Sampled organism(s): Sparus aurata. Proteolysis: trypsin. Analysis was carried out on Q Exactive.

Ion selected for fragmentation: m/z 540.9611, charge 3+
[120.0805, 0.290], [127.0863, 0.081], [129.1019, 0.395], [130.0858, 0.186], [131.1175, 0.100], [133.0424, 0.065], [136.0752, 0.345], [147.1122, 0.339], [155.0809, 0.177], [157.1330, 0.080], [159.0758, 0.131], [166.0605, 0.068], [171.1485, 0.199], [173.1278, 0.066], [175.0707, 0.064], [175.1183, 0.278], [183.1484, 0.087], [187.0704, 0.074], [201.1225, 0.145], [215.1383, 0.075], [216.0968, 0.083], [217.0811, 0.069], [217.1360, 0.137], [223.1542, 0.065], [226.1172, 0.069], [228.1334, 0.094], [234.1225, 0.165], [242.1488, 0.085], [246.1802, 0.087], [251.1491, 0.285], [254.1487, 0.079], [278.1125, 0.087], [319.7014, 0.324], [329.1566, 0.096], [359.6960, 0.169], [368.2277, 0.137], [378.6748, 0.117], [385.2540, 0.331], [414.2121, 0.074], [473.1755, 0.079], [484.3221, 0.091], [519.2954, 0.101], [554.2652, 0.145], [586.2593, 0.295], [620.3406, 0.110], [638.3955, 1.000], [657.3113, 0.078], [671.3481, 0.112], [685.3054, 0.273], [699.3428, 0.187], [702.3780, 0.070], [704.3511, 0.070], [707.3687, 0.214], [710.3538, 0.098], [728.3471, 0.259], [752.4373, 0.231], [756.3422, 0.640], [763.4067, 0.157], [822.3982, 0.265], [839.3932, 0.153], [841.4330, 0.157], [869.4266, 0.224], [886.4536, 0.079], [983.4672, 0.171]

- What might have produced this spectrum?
  DGRPGAMALNPGVPIR (near certain)

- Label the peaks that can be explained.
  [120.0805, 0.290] unassigned, [127.0863, 0.081] unassigned, [129.1019, 0.395] unassigned, [130.0858, 0.186] unassigned, [131.1175, 0.100] unassigned, [133.0424, 0.065] unassigned, [136.0752, 0.345] unassigned, [147.1122, 0.339] unassigned, [155.0809, 0.177] unassigned, [157.1330, 0.080] unassigned, [159.0758, 0.131] unassigned, [166.0605, 0.068] unassigned, [171.1485, 0.199] unassigned, [173.1278, 0.066] unassigned, [175.0707, 0.064] unassigned, [175.1183, 0.278] y1, [183.1484, 0.087] unassigned, [187.0704, 0.074] unassigned, [201.1225, 0.145] unassigned, [215.1383, 0.075] unassigned, [216.0968, 0.083] unassigned, [217.0811, 0.069] unassigned, [217.1360, 0.137] unassigned, [223.1542, 0.065] unassigned, [226.1172, 0.069] internal-PGA, [228.1334, 0.094] unassigned, [234.1225, 0.165] unassigned, [242.1488, 0.085] unassigned, [246.1802, 0.087] unassigned, [251.1491, 0.285] unassigned, [254.1487, 0.079] internal-PGV, [278.1125, 0.087] unassigned, [319.7014, 0.324] y6++, [329.1566, 0.096] b3, [359.6960, 0.169] unassigned, [368.2277, 0.137] y3-NH3, [378.6748, 0.117] b8++, [385.2540, 0.331] y3, [414.2121, 0.074] unassigned, [473.1755, 0.079] unassigned, [484.3221, 0.091] y4, [519.2954, 0.101] unassigned, [554.2652, 0.145] b6, [586.2593, 0.295] unassigned, [620.3406, 0.110] unassigned, [638.3955, 1.000] y6, [657.3113, 0.078] a7, [671.3481, 0.112] unassigned, [685.3054, 0.273] b7, [699.3428, 0.187] unassigned, [702.3780, 0.070] unassigned, [704.3511, 0.070] unassigned, [707.3687, 0.214] unassigned, [710.3538, 0.098] unassigned, [728.3471, 0.259] a8, [752.4373, 0.231] y7, [756.3422, 0.640] b8, [763.4067, 0.157] unassigned, [822.3982, 0.265] unassigned, [839.3932, 0.153] unassigned, [841.4330, 0.157] a9, [869.4266, 0.224] b9, [886.4536, 0.079] unassigned, [983.4672, 0.171] b10
Probably mixed in: LHYGDLTDSTC(cam)LVK/3 at m/z 541.27, with 147.1122: y1, 246.1802: y2, 251.1491: b2, 414.2121: b3, 519.2954: y4, 586.2593: b5, 620.3406: y5, 699.3428: b6, 707.3687: y6, 822.3982: y7